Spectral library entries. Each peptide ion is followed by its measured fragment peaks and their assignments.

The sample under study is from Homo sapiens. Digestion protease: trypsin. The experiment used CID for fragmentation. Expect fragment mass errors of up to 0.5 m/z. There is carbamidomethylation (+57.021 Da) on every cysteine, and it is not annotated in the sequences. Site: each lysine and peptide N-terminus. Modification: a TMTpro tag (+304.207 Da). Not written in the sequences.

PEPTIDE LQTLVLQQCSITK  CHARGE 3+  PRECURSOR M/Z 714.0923
430.29 7
430.84 4
451.37 39 y1
452.36 9 y1+i
486.85 6 b6^2
487.33 3
516.37 5
520.77 3 y6^2
550.93 3 b7^2
551.43 4
552.43 100 y2
553.39 25 y2+i
554.36 4
599.30 3
614.92 13 b8^2
615.41 8
623.46 3
641.32 3 y8^2
641.85 3
649.42 3
665.42 9 y3
666.44 4 y3+i
678.24 10
683.85 8
684.53 14
692.96 4
693.48 5
694.85 26
695.37 32 b9^2
695.94 13
696.56 5
702.40 62
703.18 6
705.41 3
729.32 4
730.04 5
752.52 12 y4
753.52 6 y4+i
760.44 7 b4
761.45 4 b4+i
785.89 24
786.40 51 b11-H2O^2
787.02 28
794.89 4
795.44 6
795.94 3
836.42 3
836.91 7
837.38 4
845.42 13
845.91 27 b12^2
846.58 14
859.55 23 b5
860.51 13 b5+i
861.46 3
912.49 7 y5
913.45 4 y5+i
972.58 14 b6
973.60 9 b6+i
1040.57 3 y6
1100.70 9 b7
1101.72 6 b7+i
1228.71 3 b8
1229.69 3
How sure: secure, 99%

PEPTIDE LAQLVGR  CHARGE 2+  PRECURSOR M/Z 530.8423
175.13 4 y1
215.10 5 y2-NH3
230.14 4
309.22 3
314.20 3 y3-NH3
365.68 5
382.80 5
390.29 6 a1
418.28 34 b1
426.64 3
444.27 4 y4
451.31 7
453.28 6
468.24 3
472.16 3
489.22 9 b2
504.44 4
505.21 3
509.81 6
513.28 5
513.69 5
515.18 3
519.29 4
521.78 22 precursor-H2O^2
522.30 7
524.78 3
525.88 5
572.34 5 y5
606.41 4
611.36 3
617.36 23 b3
618.26 3 b3+i
643.36 25 y6
653.66 7
655.05 4
706.39 3
707.34 4
707.86 7
730.51 23 b4
731.46 4 b4+i
756.37 3
757.38 5
828.50 4
829.49 23 b5
830.58 4 b5+i
831.45 14
832.39 4
886.55 17 b6
887.54 6 b6+i
899.54 23
900.48 35
901.49 19
902.49 20
903.52 37
904.56 72
905.55 100
906.53 76
907.53 13
929.50 4
931.49 6
932.51 5
933.39 6
934.56 4
935.49 4
How sure: secure, 99%

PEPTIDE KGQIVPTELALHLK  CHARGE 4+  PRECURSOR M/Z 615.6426
351.21 31 y3^2
425.91 7
450.27 10
451.28 100 y1
452.27 14 y1+i
461.73 8 b3^2
481.90 9
499.80 13 y6^2
518.30 14 b4^2
549.38 11
550.29 8
555.02 46
555.57 7 y7-H2O^2
558.17 8
558.69 13
559.34 10
564.40 74 y2
565.28 17 y2+i
567.82 64 b5^2
568.34 18
568.86 13
575.86 7
594.63 9
597.28 8
598.21 9
599.95 8
600.61 7
603.19 21
603.74 13
604.40 8
606.27 9
606.89 26
632.70 25
633.05 16 b12^3
663.44 11 y9^2
665.10 18
665.67 19
666.30 8
670.49 37 b13^3
697.64 8
701.43 39 y3
702.49 10 y3+i
728.34 12
729.37 8
731.44 46 b8^2
731.98 21
743.72 7
744.33 9
766.90 25
767.40 21
767.77 9
768.10 22
768.88 89
769.84 10
779.03 8 b9-H2O^2
787.94 20 b9^2
788.44 15
814.53 8 y4
823.42 61 b10^2
823.97 45
824.47 11
880.00 31
880.48 37 b11^2
1134.75 10 b5
How sure: secure, 99%

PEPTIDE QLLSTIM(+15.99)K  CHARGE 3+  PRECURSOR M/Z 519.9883
282.09 4
299.71 15 y2^2
330.23 6
356.20 9 y3^2
388.59 11
406.24 14
406.80 9 y4^2
415.38 24 b5-H2O^2
424.14 6
432.29 9
432.79 3
450.27 9 y5^2
451.35 27 y1
452.38 4 y1+i
457.32 6
457.84 4
458.53 6
459.06 6
463.25 3
466.78 3
471.22 4
471.79 69 b6-H2O^2
472.30 29
472.91 4
480.77 41 b6^2
481.39 16
498.54 6
499.06 7
502.26 13
503.32 11
504.11 8
507.60 3
507.97 75
508.39 58
510.69 7
511.34 12
513.78 7
545.28 3
546.31 3 b2
554.27 13 b7^2 or y7-H2O^2
554.86 10
582.33 7
582.97 3
590.35 4
597.33 5
598.34 100 y2
599.31 20 y2+i
601.66 4
638.42 4
640.88 4
641.54 6
659.37 13 b3
660.37 3 b3+i
687.37 4
687.86 3
703.38 8
704.39 3
711.39 4 y3
746.47 7 b4
829.47 10 b5-H2O
830.39 3 b5-H2O+i
847.50 10 b5
848.44 4 b5+i
960.55 5 b6
How sure: secure, 99%

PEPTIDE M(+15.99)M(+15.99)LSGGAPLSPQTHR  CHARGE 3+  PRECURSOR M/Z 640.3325
298.14 3
320.22 5
343.15 3
356.63 4
400.17 5
419.74 4 y7^2
425.09 4
448.15 4
451.24 4
452.23 4 b1
457.17 17 b6^2
457.67 11
458.22 6
468.21 23 y8^2
468.72 20
469.22 6
492.70 3
599.20 6 b2
607.46 4
607.98 4
608.38 6
613.30 3
613.71 4
616.11 6
619.08 43
619.55 100
619.99 81
620.59 13
621.20 8
622.27 4
623.26 6
624.65 5
625.14 4
626.43 6
628.07 4
628.55 3
628.89 4
631.40 12
631.87 6
634.61 4
713.27 4
725.34 9 y6
726.32 6
802.58 5
823.38 4
880.46 6
880.92 5
881.38 6
881.94 10
882.43 8
882.94 9
883.38 9
883.89 6
884.41 4
913.34 4 b6
920.46 5
935.49 30 y8
936.44 23
937.42 4
938.38 5
984.47 21 b7
985.46 13 b7+i
986.47 4
1120.54 4 y11
How sure: secure, 98%

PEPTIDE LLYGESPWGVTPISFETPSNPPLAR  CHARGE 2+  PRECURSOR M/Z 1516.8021
531.38 19 b2
536.33 13 y5-NH3
553.27 30 y5
694.37 26 b3
851.31 31 y8
851.61 21
852.46 36 a5
880.43 59 b5
881.42 30 b5+i
949.48 10 b6-H2O
952.51 47 y9
953.48 13 y9+i
967.51 87 b6
968.52 40 b6+i
1081.57 27 y10
1082.51 17 y10+i
1228.64 28 y11
1229.58 22 y11+i
1250.64 31 b8
1251.59 37 y23^2
1307.64 31 b9
1308.67 14 b9+i
1315.69 53 y12
1316.63 56
1378.75 12 a10
1379.70 18
1394.03 14
1406.66 87 b10
1407.75 100
1408.63 26
1448.09 14
1463.72 12
1464.84 21
1469.22 14
1471.18 20
1476.37 13
1478.30 11
1481.60 23
1489.73 36 b11-H2O
1490.68 25 b11-H2O+i
1501.15 11
1525.75 18 y14
1526.76 53
1583.70 11
1612.68 20
1626.80 53 y15
1627.81 90
1628.77 21
1707.37 10
1715.52 19
1718.85 38
1726.78 15
1765.01 19
1782.79 26 y17
1783.84 48
1785.03 11
1819.42 10
1855.82 10
1864.76 19
1865.31 15
1870.04 12
1952.96 16
1969.65 10
1970.88 12
How sure: secure, 99%